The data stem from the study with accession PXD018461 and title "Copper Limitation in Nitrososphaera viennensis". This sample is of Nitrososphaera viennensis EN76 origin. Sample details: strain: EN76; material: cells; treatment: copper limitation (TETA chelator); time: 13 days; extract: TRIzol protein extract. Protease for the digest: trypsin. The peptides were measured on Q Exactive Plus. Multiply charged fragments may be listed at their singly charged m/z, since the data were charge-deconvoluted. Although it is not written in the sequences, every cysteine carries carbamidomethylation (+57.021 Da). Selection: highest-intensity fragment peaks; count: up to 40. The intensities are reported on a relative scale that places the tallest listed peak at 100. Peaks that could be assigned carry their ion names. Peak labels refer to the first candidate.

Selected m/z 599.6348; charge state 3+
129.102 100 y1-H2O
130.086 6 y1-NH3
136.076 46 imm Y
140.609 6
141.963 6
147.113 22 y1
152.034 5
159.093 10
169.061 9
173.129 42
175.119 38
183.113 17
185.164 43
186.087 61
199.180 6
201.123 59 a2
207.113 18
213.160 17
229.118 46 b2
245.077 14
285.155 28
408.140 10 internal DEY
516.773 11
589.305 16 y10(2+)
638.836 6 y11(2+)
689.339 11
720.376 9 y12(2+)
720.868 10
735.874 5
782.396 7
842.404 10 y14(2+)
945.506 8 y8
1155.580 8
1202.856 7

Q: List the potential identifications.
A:
1. LDEYVTMHEAFSVKK, firm

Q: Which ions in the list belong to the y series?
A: y1, y8, y10, y11, y12 and y14.